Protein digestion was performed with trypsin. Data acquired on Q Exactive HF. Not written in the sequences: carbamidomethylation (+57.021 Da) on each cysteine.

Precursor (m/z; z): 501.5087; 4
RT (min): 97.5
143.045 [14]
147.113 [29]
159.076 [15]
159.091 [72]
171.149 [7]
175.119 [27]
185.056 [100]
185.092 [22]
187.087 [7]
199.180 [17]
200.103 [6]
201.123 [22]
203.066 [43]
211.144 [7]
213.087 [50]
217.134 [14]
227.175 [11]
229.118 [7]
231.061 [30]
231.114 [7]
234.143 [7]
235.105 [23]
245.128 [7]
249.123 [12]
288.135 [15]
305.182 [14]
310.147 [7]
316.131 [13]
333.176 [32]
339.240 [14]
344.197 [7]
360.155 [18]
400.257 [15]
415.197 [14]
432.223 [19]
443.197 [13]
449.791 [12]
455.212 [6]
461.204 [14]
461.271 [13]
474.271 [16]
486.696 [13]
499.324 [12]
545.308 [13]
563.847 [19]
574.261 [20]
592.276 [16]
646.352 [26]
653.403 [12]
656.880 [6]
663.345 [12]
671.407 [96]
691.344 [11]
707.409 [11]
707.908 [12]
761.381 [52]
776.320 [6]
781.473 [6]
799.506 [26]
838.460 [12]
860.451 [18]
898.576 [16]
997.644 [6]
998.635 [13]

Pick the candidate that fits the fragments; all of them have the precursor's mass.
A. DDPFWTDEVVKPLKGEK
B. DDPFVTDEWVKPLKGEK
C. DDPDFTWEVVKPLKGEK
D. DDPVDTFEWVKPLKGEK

C, peptide DDPDFTWEVVKPLKGEK. The number of matched b and y ions is 13 for A, 11 for B, 15 for C and 10 for D.

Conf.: 99%
Peak labels: 147.11 y1 | 159.09 imm W | 203.07 a2 | 231.06 b2 | 333.18 y3 | 339.24 internal KPL | 360.16 internal PDF | 400.26 y7^2 | 415.20 internal WEV | 449.79 y8^2 | 461.20 internal PDFT | 461.27 y4 | 499.32 y9^2 | 563.85 y10^2 | 653.40 y6-H2O | 656.88 y11^2 | 671.41 y6 | 707.41 y12^2 | 707.91 y12^2 M+1 | 776.32 internal PDFTWE | 799.51 y7 | 838.46 y14^2 | 898.58 y8 | 997.64 y9